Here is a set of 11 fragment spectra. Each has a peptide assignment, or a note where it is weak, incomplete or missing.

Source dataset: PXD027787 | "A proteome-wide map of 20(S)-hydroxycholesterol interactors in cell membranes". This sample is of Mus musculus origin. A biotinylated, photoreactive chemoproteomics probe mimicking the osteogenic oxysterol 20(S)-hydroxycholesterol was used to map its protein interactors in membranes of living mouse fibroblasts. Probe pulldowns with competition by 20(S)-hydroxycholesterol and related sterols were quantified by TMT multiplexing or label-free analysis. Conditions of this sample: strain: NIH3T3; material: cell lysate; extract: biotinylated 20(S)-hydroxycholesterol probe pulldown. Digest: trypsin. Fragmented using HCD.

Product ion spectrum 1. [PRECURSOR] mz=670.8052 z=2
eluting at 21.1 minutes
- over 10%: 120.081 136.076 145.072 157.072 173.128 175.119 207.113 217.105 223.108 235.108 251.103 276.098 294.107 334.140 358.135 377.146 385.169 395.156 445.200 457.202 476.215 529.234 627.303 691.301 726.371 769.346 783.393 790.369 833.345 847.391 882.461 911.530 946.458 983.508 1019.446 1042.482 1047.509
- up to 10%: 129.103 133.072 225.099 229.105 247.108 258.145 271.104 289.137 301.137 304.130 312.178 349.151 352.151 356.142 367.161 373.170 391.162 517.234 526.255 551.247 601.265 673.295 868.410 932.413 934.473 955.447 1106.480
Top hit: [Carbamyl]-SYTVGVTMM[Oxidation]HR
ID confidence: 0.50
Next best: [Carbamyl]-SYTVGVTM[Oxidation]MHR (prob. 0.40)
The doubt is over which residue is modified.
Species: Mus musculus
Peak assignments for the first candidate: imm. Y = 136.08; y1 = 175.12; internal TVG = 258.15; b2-18 = 276.10; b2 = 294.11; y2 = 312.18; a3 = 367.16; b3-18 = 377.15; b3 = 395.16; b4-18 = 476.22; y4-64 = 526.26; b5 = 551.25; y5-64 = 627.30; y5-18 = 673.30; y5 = 691.30; y6-64 = 726.37; y7-64 = 783.39; y6 = 790.37; y7 = 847.39; y8-64 = 882.46; y8 = 946.46; y9-64 = 983.51; y9 = 1047.51

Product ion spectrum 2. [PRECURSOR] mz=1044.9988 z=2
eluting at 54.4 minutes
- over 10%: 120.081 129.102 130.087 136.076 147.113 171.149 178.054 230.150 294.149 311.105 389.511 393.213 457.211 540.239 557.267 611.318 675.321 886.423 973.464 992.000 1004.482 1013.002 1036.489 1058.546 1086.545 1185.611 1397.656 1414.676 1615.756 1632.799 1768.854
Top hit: [Carbamyl]-RLEDLSESIVNDFAYM[Oxidation]K
ID confidence: 0.50
Peak assignments: imm. F = 120.08; y1-18 = 129.10; y1-17 = 130.09; imm. Y = 136.08; y1 = 147.11; y2-64 = 230.15; y2 = 294.15; internal YM[Oxidation] = 311.11; y3-64 = 393.21; y3 = 457.21; b4-17 = 540.24; b4 = 557.27; y5-64 = 611.32; y5 = 675.32; b7 = 886.42; b8 = 973.46; p-64^2 = 1013.00; p-17^2 = 1036.49; a9 = 1058.55; b9 = 1086.55; b10 = 1185.61; b12-17 = 1397.66; b12 = 1414.68; b14-17 = 1615.76; b14 = 1632.80

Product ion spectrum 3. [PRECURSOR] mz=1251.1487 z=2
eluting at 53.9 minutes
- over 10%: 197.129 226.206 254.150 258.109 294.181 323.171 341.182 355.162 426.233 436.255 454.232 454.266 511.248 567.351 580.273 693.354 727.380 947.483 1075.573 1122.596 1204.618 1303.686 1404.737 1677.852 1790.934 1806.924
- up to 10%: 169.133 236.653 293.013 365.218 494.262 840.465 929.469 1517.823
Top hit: [Carbamyl]-DVPVGSIIC[Carbamidomethyl]ITVEKPQDIEAFK
ID confidence: 0.85
Species: Mus musculus
Peak assignments: internal VP-28 = 169.13; internal VP = 197.13; internal PVG = 254.15; b2 = 258.11; y2 = 294.18; internal PVGS = 341.18; b3 = 355.16; y3 = 365.22; a4 = 426.23; b4 = 454.23; internal VEKP = 454.27; y4 = 494.26; b5 = 511.25; internal PVGSII = 567.35; b6-18 = 580.27; b7-18 = 693.35; y8-18 = 929.47; y8 = 947.48; y9 = 1075.57; y20^2 = 1122.60; y10 = 1204.62; y11 = 1303.69; y12 = 1404.74; y13 = 1517.82; y14 = 1677.85; y15 = 1790.93

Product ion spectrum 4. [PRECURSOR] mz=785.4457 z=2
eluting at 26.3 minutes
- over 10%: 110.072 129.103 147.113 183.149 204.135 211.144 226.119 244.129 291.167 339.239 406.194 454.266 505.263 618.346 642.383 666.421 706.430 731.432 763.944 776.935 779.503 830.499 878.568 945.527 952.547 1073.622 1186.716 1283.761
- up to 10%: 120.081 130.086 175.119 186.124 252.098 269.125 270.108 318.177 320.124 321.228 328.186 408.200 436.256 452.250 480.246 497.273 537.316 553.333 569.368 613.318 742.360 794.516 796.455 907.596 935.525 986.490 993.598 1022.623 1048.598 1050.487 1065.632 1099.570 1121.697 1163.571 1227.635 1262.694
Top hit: [Carbamyl]-DKPLKDVIIVDSGK
ID confidence: 0.75
Peak assignments: y1-18 = 129.10; y1-17 = 130.09; y1 = 147.11; internal PL-28 = 183.15; y2-18 = 186.12; y2 = 204.14; internal PL = 211.14; internal KD = 244.13; b2-18 = 269.13; b2-17 = 270.11; y3 = 291.17; internal DVI = 328.19; internal KPL = 339.24; y4 = 406.19; internal PLKD = 454.27; b4-17 = 480.25; b4 = 497.27; y5 = 505.26; y10^2 = 537.32; internal PLKDV = 553.33; y6 = 618.35; y12^2 = 642.38; internal PLKDVI = 666.42; y13^2 = 706.43; y7 = 731.43; p-17^2 = 776.94; y8 = 830.50; b8-17 = 935.53; y9 = 945.53; b8 = 952.55; b9-17 = 1048.60; b9 = 1065.63; y10 = 1073.62; y11 = 1186.72; b11-17 = 1262.69; y12 = 1283.76

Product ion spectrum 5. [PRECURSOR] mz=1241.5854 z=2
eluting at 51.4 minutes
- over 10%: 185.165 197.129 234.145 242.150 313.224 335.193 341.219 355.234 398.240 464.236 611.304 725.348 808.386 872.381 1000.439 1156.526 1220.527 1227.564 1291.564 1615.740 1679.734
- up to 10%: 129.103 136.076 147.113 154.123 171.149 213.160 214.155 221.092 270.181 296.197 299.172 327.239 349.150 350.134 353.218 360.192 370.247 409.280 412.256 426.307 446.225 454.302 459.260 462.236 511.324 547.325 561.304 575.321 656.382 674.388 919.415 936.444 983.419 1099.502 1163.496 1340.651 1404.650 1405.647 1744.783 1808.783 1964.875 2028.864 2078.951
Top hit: GALVLGYEGW[Dioxidation]LAGYQM[Oxidation]NFETSK
ID confidence: 0.90
Species: Mus musculus
Peak assignments: y1-18 = 129.10; imm. Y = 136.08; y1 = 147.11; internal LV-28 = 185.17; internal LV = 213.16; a3 = 214.16; internal GY = 221.09; y2 = 234.15; b3 = 242.15; internal VLG = 270.18; a4 = 313.22; y3 = 335.19; b4 = 341.22; internal GYQ = 349.15; internal GYE = 350.13; a5 = 426.31; y4-18 = 446.23; b5 = 454.30; y4 = 464.24; b6 = 511.32; y5 = 611.30; b7-18 = 656.38; b7 = 674.39; y6 = 725.35; y7-64 = 808.39; y7 = 872.38; y8-64 = 936.44; y8-17 = 983.42; y8 = 1000.44; y9-64 = 1099.50; y10-64 = 1156.53; y9 = 1163.50; y10 = 1220.53; y11-64 = 1227.56; y11 = 1291.56; y12-64 = 1340.65; y12 = 1404.65; y12 M+1 = 1405.65; y14-64 = 1615.74; y14 = 1679.73; y15-64 = 1744.78; y15 = 1808.78; y17-64 = 1964.88; y17 = 2028.86

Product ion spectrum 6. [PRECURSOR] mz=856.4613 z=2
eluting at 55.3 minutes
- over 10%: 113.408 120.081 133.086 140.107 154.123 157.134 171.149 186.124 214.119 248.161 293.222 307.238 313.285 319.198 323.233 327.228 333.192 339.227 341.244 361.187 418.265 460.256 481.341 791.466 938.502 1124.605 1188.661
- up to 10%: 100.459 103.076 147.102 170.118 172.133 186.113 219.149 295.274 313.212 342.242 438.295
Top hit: [Carbamyl]-GIFVQSVM[Oxidation]PYLVATK
ID confidence: 0.90
Species: Mus musculus
Peak assignments: imm. F = 120.08; a2 = 186.12; b2 = 214.12; y2 = 248.16; y3 = 319.20; a3 = 333.19; b3 = 361.19; y4 = 418.27; b4 = 460.26; y7 = 791.47; y8 = 938.50; y10 = 1124.61; y11-64 = 1188.66

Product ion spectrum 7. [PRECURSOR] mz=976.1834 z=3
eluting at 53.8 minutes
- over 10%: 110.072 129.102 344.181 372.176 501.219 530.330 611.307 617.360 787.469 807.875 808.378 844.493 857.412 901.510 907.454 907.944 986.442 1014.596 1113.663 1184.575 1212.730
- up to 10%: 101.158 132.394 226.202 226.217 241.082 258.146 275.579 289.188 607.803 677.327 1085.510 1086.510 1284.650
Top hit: none found

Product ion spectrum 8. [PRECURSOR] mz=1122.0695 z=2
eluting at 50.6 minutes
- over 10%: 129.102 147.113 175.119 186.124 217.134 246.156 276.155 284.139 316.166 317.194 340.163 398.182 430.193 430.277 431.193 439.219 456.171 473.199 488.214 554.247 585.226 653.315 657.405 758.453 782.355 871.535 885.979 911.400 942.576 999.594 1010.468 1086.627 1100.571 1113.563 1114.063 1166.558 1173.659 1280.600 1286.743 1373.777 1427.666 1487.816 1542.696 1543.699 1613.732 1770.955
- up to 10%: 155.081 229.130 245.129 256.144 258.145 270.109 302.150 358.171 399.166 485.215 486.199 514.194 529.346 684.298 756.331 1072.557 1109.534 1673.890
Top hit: [Carbamyl]-GKEDPWNSISSGALTGAVLAAR
ID confidence: 0.85
Species: Mus musculus
Peak assignments: y1 = 175.12; b2 = 229.13; y2 = 246.16; internal PW-28 = 256.14; internal KE = 258.15; internal PW = 284.14; y3 = 317.19; b3-18 = 340.16; b3 = 358.17; internal PWN = 398.18; internal DPW = 399.17; y4 = 430.28; b4-17 = 456.17; b4 = 473.20; internal PWNS = 485.22; y5 = 529.35; y7 = 657.41; b6 = 756.33; y8 = 758.45; y9 = 871.54; y18^2 = 885.98; y10 = 942.58; y11 = 999.59; y12 = 1086.63; p-17^2 = 1113.56; p-17^2 M+1 = 1114.06; y13 = 1173.66; y14 = 1286.74; y15 = 1373.78; y16 = 1487.82; y17 = 1673.89; y18 = 1770.96

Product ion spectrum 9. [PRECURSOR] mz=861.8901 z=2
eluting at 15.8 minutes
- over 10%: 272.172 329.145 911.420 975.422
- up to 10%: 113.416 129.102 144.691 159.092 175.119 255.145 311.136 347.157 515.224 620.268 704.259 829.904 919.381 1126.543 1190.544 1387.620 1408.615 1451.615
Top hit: [Carbamyl]-TTTWSKPTM[Oxidation]QDDPR
ID confidence: 0.40
Peak assignments: imm. W = 159.09; y1 = 175.12; y2-17 = 255.15; y2 = 272.17; b3-18 = 329.15; b3 = 347.16; b4-18 = 515.22; b5 = 620.27; internal PTM[Oxidation]QDD = 704.26; y8-64 = 911.42; y8 = 975.42; y10 = 1190.54; b12-64 = 1387.62; b12 = 1451.62

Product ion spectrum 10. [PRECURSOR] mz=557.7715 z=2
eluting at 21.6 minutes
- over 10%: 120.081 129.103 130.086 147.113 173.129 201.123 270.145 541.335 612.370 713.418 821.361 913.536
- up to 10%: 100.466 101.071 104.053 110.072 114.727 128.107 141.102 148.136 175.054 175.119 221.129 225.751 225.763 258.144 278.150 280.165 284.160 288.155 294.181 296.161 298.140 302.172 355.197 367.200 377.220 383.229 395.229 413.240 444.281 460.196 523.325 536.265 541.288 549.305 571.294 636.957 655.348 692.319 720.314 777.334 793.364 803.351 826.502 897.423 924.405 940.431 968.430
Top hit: [Carbamyl]-MERPYTFK
ID confidence: 0.85
Peak assignments: imm. M = 104.05; imm. F = 120.08; y1-18 = 129.10; y1-17 = 130.09; y1 = 147.11; b1 = 175.05; y2 = 294.18; y3-18 = 377.22; y3 = 395.23; b3 = 460.20; y5 = 655.35; a5 = 692.32; b5 = 720.31; a6 = 793.36; b6-18 = 803.35; b6 = 821.36; a7 = 940.43; b7 = 968.43

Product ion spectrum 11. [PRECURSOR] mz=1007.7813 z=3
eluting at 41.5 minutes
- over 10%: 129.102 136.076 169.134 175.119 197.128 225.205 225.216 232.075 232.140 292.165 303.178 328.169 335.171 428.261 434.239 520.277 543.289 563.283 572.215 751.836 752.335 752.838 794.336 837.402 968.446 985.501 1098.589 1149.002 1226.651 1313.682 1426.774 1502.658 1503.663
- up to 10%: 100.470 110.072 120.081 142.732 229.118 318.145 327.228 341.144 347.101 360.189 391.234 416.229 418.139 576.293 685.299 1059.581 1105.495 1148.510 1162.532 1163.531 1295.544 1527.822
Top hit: [Carbamyl]-YKVEYPVMYSTDPENGHMFNC[Carbamidomethyl]IQR
ID confidence: 0.85
Species: Mus musculus
Peak assignments: imm. H = 110.07; imm. F = 120.08; imm. Y = 136.08; y1 = 175.12; y2 = 303.18; b2-17 = 318.15; internal PVM = 328.17; b2 = 335.17; internal PEN = 341.14; internal YPV = 360.19; b3-18 = 416.23; b3 = 434.24; internal KVEY = 520.28; b4 = 563.28; y4 = 576.29; y12^2 = 751.84; y12^2 M+1 = 752.34; y12^2 M+2 = 752.84; y6 = 837.40; y7 = 968.45; y8 = 1105.50; y19^2 = 1148.51; y9 = 1162.53; y9 M+1 = 1163.53; y12 = 1502.66; y12 M+1 = 1503.66